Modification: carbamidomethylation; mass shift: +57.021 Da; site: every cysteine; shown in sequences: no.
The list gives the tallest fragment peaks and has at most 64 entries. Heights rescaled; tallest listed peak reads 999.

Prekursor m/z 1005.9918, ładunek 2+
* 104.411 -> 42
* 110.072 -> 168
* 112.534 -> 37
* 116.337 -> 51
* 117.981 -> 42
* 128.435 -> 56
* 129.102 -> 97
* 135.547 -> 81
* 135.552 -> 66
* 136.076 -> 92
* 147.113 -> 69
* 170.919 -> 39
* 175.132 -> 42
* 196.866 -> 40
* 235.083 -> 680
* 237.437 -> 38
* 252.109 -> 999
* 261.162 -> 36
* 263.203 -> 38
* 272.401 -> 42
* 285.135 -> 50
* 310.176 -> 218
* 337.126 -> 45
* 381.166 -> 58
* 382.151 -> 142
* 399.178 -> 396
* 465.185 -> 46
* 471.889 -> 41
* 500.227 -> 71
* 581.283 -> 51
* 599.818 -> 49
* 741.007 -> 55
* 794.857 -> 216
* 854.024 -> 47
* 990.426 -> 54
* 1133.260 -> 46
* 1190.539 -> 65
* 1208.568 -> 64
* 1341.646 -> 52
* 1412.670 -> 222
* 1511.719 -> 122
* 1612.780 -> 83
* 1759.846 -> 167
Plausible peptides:
* NHFTVAQNERFDEIYK	99%
Molecular formula: C90H131N25O28; Theoretical neutral mass: 2009.9595 Da; Error: +4.7 ppm; Protein: Sulfotransferase 1C2 (Sult1c2, Q9D939); Position in protein: 267-282; Precursor neutral mass: 2009.969 Da; Residues the ladder does not order: N1-H2, Q7-E13
Fragment matches: 147.11 = y1 | 310.18 = y2 | 1341.65 = y10 | 1412.67 = y11 | 1511.72 = y12 | 1612.78 = y13 | 1759.85 = y14 | 252.11 = b2 | 399.18 = b3 | 500.23 = b4 | 794.86 = b13^2 | 129.10 = y1-H2O | 235.08 = b2-NH3 | 381.17 = b3-H2O | 382.15 = b3-NH3 | 581.28 = b5-H2O | 285.14 = int. HF | 110.07 = immonium H | 136.08 = immonium Y

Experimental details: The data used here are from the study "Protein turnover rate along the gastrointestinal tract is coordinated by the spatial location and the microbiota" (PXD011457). Origin (species): Mus musculus. Conditions of this sample: fraction: SAX fraction pH 3. Proteolytic enzyme: trypsin. The peptide ions were fragmented by HCD.